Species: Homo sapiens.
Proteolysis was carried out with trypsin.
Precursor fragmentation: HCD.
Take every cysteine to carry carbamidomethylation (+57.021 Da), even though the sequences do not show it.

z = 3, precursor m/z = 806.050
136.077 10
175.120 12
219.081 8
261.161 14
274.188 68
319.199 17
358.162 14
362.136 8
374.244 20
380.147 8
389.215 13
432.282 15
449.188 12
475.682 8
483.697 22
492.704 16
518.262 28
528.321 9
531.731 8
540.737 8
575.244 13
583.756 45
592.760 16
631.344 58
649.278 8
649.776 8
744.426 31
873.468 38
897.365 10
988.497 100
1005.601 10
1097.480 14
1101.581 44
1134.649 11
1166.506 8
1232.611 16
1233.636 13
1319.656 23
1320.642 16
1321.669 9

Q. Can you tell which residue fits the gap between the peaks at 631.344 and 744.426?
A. The difference is 113.082, which corresponds to leucine or isoleucine (L/I), residue mass 113.084.

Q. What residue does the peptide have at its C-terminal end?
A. Arginine [R].

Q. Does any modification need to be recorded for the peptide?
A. Yes, as follows: oxidation on M2.

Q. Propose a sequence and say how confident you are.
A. NM[Oxidation]QHQNQSLSMLDEILEDVR
Confidence: 0.99

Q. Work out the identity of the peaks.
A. 175.120 [y1], 274.188 [y2], 389.215 [y3], 518.262 [y4], 631.344 [y5], 744.426 [y6], 873.468 [y7], 988.497 [y8], 1101.581 [y9], 1232.611 [y10], 1319.656 [y11], 897.365 [b7], 449.188 [b7 2+], 492.704 [b8 2+], 1097.480 [b9], 592.760 [b10 2+], 483.697 [b8-H2O 2+], 540.737 [b9-NH3 2+], 1166.506 [b10-H2O], 583.756 [b10-H2O 2+], 649.278 [b11-H2O 2+], 219.081 [SM internal], 358.162 [LDE internal], 649.776 [b11-H2O 2+ iso1]

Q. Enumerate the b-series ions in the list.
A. b7, b8, b9 and b10.

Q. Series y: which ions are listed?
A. y1, y2, y3, y4, y5, y6, y7, y8, y9, y10 and y11.

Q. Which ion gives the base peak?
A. m/z: 988.497 | Ion: y8 | Description: the last 8 residues (DEILEDVR), charge 1+